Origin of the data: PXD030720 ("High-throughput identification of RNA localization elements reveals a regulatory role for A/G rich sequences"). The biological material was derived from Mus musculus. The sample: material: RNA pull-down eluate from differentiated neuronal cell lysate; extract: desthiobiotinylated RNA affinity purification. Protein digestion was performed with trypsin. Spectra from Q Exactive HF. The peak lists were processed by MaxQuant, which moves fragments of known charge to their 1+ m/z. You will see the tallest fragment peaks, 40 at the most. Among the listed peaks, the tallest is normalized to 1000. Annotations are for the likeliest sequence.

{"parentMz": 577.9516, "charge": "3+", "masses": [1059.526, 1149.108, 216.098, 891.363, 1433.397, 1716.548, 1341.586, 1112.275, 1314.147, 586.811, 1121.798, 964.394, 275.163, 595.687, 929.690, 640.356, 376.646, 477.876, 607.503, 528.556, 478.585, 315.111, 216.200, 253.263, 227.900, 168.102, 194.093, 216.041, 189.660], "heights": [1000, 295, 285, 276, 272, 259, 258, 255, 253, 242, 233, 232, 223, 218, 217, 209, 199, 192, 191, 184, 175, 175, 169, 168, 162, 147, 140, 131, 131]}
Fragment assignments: 1059.53 y10 | 216.10 b2 | 586.81 y11++
Hits:
* SQESQLPEESKPASSK	60%
* another sequence or form	40%
Precursor neutral mass: 1730.833 Da